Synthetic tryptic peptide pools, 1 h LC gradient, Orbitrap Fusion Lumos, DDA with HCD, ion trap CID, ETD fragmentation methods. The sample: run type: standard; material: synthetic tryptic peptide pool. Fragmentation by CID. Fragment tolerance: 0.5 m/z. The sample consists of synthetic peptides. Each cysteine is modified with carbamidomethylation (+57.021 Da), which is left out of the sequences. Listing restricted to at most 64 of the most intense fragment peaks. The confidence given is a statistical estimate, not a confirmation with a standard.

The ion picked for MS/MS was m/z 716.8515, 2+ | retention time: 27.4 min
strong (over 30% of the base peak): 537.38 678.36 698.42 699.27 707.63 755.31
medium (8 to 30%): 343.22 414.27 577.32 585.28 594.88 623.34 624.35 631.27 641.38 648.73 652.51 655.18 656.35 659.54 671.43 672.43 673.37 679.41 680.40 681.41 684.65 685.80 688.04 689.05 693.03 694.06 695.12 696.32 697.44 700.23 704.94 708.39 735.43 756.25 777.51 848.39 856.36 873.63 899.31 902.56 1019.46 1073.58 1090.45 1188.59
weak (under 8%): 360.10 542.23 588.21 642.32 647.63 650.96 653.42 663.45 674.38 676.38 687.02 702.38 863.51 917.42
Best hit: DEDPQAVTYAPVK
Assignment confidence: 99%
Formula: C63H97N15O23
Matched intensity: 53%
Observed mass: 1431.688 Da
Specificity: one end was not made by the enzyme
Ion assignments: [(343.22, "y3"), (414.27, "y4"), (577.32, "y5"), (678.36, "y6"), (777.51, "y7"), (848.39, "y8"), (1073.58, "y10"), (537.38, "y10++"), (1188.59, "y11"), (594.88, "y11++"), (659.54, "y12++"), (360.10, "b3"), (585.28, "b5"), (656.35, "b6"), (755.31, "b7"), (856.36, "b8"), (1019.46, "b9"), (1090.45, "b10"), (707.63, "p-H2O++"), (679.41, "y6 M+1"), (756.25, "b7 M+1")]